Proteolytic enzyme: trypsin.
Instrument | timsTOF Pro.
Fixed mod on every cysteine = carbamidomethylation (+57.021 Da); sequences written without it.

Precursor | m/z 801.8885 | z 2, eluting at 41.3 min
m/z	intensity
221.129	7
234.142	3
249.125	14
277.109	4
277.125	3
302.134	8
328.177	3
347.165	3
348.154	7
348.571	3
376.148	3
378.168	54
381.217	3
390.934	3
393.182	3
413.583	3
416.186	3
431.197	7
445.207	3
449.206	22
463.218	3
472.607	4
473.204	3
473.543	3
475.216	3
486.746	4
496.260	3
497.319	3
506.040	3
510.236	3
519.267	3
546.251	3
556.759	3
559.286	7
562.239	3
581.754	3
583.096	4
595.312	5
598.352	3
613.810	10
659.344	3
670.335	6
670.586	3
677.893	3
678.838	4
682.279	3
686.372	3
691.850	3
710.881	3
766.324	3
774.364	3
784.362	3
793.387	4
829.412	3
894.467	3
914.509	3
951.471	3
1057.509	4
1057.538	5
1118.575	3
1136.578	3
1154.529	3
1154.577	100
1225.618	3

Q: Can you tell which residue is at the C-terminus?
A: Lysine, i.e. K.

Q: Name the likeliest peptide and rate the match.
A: TFEAPYGEIVDFSK
Match probability: 99%
Other contenders: n/a

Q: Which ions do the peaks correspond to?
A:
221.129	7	a2
234.142	3	none
249.125	14	b2
277.109	4	none
277.125	3	none
302.134	8	none
328.177	3	none
347.165	3	none
348.154	7	internal FEA
348.571	3	none
376.148	3	none
378.168	54	b3
381.217	3	y3
390.934	3	none
393.182	3	none
413.583	3	none
416.186	3	none
431.197	7	b4-H2O
445.207	3	none
449.206	22	b4
463.218	3	internal YGEI
472.607	4	none
473.204	3	none
473.543	3	none
475.216	3	none
486.746	4	none
496.260	3	none
497.319	3	none
506.040	3	none
510.236	3	none
519.267	3	none
546.251	3	none
556.759	3	none
559.286	7	none
562.239	3	none
581.754	3	none
583.096	4	none
595.312	5	y5
598.352	3	none
613.810	10	none
659.344	3	internal PYGEIV
670.335	6	none
670.586	3	none
677.893	3	none
678.838	4	none
682.279	3	none
686.372	3	none
691.850	3	none
710.881	3	none
766.324	3	none
774.364	3	none
784.362	3	none
793.387	4	prec-NH3++
829.412	3	none
894.467	3	y8
914.509	3	none
951.471	3	none
1057.509	4	none
1057.538	5	y9
1118.575	3	none
1136.578	3	y10-H2O
1154.529	3	none
1154.577	100	y10
1225.618	3	y11

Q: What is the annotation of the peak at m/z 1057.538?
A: The m/z 1057.538 peak is y9, meaning the last 9 residues (YGEIVDFSK), charge 1+.

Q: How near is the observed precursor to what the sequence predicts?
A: The calculated m/z comes out at 801.8879, for an error of +0.7 ppm.

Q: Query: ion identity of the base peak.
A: The peak at m/z 1154.577 is y10: the last 10 residues (PYGEIVDFSK), charge 1+.

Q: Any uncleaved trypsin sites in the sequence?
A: None were missed.